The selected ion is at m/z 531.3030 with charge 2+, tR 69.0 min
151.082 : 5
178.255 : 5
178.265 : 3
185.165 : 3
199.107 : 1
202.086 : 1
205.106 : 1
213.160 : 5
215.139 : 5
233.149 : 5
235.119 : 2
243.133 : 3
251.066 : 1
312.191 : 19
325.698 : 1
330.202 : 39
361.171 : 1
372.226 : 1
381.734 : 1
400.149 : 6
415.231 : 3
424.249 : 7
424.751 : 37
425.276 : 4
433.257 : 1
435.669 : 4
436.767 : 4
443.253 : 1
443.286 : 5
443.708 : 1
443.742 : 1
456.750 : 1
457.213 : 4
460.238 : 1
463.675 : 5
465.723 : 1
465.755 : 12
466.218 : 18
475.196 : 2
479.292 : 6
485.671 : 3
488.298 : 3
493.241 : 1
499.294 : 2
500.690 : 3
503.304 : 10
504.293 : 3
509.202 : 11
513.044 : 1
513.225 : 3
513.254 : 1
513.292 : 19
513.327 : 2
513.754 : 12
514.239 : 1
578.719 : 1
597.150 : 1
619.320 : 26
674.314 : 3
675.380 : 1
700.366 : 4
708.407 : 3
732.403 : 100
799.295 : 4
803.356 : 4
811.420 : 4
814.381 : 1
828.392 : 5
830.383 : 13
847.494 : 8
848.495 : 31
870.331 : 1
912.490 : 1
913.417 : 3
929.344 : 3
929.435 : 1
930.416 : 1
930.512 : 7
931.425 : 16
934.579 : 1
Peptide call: RYLADLPTL (confidence 0.99)
Modified residues: none | Elemental formula: C49H80N12O14 | Monoisotopic mass: 1060.5917 Da | Intensity explained: 43% | Cleavages seen: 6 of 8 | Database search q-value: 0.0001 | Protein match: Centrosomal protein of 85 kDa (CEP85, Q6P2H3) | Location: 481-489 | Precursor neutral mass: 1060.591 Da
What each peak is:
ion	m/z
int. PT	199.11
y2-H2O+	215.14
y2+	233.15
y3-H2O+	312.19
y3+	330.20
b7++	415.23
y4-H2O+	425.28
b3+	433.26
y4+	443.29
b8-H2O++	456.75
b8++	465.76
b4+	504.29
b5+	619.32
b6+	732.40
b8-H2O+	912.49
b8+	930.51

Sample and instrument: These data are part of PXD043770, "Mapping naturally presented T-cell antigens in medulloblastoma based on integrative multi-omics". Sample source (organism): Homo sapiens. Experimental condition: material: brain tumor tissue; clinical group: medulloblastoma; extract: HLA class I immunoprecipitation (W6/32). Digestion enzyme: none used. MS2 spectra: CID, acquired on Orbitrap Fusion Lumos.